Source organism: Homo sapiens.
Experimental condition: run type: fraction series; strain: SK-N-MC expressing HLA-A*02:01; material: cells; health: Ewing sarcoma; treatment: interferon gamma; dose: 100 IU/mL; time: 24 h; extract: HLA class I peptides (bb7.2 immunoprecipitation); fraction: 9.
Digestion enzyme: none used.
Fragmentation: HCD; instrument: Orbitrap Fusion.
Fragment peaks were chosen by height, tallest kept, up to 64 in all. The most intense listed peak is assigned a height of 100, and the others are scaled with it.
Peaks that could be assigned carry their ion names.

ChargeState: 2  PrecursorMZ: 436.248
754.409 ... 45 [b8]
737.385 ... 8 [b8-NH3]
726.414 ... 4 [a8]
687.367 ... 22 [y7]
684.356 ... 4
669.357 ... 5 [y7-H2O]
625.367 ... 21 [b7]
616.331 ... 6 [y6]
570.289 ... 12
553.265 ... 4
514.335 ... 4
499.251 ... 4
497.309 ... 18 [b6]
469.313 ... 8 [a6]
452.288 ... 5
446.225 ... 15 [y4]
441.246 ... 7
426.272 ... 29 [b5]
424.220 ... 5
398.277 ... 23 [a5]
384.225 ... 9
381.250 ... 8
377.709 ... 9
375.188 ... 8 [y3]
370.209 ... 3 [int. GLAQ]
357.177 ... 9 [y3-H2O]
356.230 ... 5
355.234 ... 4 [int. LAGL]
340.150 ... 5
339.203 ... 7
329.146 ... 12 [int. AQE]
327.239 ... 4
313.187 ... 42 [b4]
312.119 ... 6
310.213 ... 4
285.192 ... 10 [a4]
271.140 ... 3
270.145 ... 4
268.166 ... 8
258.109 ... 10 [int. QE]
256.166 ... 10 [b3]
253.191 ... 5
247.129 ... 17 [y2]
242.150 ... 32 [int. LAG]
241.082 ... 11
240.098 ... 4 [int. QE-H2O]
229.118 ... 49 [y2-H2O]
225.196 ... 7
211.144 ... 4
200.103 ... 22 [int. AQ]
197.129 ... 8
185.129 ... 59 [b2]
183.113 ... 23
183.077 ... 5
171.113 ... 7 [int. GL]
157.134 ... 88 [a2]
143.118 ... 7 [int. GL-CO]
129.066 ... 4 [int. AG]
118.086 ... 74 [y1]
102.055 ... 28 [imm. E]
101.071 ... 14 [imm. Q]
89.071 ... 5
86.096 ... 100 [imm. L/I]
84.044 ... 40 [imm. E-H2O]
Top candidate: ALAGLAQEV (confidence 99%)
Elemental formula: C38H66N10O13; Calculated mass: 870.4811 Da; Matched intensity: 82%; Cleavages seen: 7 of 8; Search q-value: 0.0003; Protein match: Protein KRBA1 (KRBA1, A5PL33); Species: Homo sapiens; Order not shown by the fragments: A1-L2